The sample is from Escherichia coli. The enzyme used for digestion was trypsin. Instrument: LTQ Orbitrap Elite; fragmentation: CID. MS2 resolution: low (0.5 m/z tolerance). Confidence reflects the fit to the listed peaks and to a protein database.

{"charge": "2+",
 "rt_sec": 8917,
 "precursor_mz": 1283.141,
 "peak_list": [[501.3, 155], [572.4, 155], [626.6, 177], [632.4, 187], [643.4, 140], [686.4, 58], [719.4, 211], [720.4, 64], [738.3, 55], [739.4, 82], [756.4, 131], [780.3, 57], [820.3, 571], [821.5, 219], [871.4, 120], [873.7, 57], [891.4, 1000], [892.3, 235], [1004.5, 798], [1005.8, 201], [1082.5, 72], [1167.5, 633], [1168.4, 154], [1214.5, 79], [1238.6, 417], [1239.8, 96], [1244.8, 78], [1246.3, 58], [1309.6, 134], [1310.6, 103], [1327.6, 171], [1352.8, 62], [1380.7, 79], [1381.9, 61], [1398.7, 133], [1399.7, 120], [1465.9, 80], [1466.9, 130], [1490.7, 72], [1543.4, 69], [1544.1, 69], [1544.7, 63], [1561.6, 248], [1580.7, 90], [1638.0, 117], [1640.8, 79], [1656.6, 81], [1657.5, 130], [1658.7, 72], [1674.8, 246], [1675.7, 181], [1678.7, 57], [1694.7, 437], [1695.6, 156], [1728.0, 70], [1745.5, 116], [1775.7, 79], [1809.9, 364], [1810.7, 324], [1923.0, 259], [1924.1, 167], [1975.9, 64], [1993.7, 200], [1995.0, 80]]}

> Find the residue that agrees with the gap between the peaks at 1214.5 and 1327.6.
Gap of 113.1 observed, consistent with residue mass 113.1 for leucine or isoleucine (L/I).

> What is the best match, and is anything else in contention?
- NESQLALDGGDNLAYIATSMVNLR: 99%

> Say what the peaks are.
y8 at 891.4 | y9 at 1004.5 | y10 at 1167.5 | y7 at 820.3 | y16 at 1694.7 | y11 at 1238.6 | y17 at 1809.9 | y18 at 1923.0 | b15 at 1561.6 | b16 at 1674.8 | y8 M+1 at 892.3 | y7 M+1 at 821.5 | y6 at 719.4 | y5 at 632.4 | b16 M+1 at 1675.7 | b13 at 1327.6 | y18 M+1 at 1924.1 | y16 M+1 at 1695.6 | y4 at 501.3 | b5 at 572.4 | y10 M+1 at 1168.4 | b6 at 643.4 | b13-H2O at 1309.6 | b14 at 1398.7 | b7 at 756.4 | b14 M+1 at 1399.7 | b8 at 871.4 | y15 at 1638.0 | y11 M+1 at 1239.8 | y14 at 1580.7 | b7-NH3 at 739.4 | b16-H2O at 1656.6 | y13 at 1465.9 | b12 at 1214.5 | b14-H2O at 1380.7 | b11-H2O at 1082.5 | b17-H2O at 1728.0 | y6 M+1 at 720.4 | y19-H2O at 1975.9 | b15-NH3 at 1544.7 | b7-H2O at 738.3

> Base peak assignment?
The annotation at m/z 891.4 is y8, which stands for the last 8 residues (ATSMVNLR), charge 1+.

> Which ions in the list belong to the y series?
y4, y5, y6, y7, y8, y9, y10, y11, y13, y14, y15, y16, y17 and y18.

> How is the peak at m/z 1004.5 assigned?
Peak m/z 1004.5 -> y9: the last 9 residues (IATSMVNLR), charge 1+.